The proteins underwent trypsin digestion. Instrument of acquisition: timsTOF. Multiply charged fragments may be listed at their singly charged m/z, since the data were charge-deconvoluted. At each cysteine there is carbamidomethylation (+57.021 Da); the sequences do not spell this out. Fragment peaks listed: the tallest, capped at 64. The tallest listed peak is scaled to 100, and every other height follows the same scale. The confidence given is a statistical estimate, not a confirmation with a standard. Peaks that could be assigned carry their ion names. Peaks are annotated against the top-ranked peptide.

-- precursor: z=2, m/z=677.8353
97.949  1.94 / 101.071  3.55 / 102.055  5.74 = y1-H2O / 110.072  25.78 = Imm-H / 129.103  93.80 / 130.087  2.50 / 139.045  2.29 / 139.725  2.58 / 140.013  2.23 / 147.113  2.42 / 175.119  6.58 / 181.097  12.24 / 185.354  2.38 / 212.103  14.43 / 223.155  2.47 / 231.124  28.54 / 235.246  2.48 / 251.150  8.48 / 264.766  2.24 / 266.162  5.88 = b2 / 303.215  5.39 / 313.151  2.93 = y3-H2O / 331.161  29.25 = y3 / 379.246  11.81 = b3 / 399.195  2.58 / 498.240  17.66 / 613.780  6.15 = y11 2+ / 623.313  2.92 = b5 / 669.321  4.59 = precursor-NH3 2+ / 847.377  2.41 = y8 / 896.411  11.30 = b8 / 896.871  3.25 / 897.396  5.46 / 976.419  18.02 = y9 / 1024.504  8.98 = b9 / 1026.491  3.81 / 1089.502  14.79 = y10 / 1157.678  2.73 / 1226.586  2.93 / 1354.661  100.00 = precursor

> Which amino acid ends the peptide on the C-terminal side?
Threonine (T)

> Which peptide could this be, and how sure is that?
{"KHIEDSGEKPNT": 0.99}

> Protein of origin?
Secretogranin-1 (Chgb, P16014), residues 185 to 196.

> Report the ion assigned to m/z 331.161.
That peak, m/z 331.161, is y3: the last 3 residues (PNT), charge 1+.

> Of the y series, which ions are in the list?
y3, y8, y9, y10 and y11.

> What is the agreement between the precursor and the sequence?
Error +2.6 ppm vs. calculated m/z 677.8335.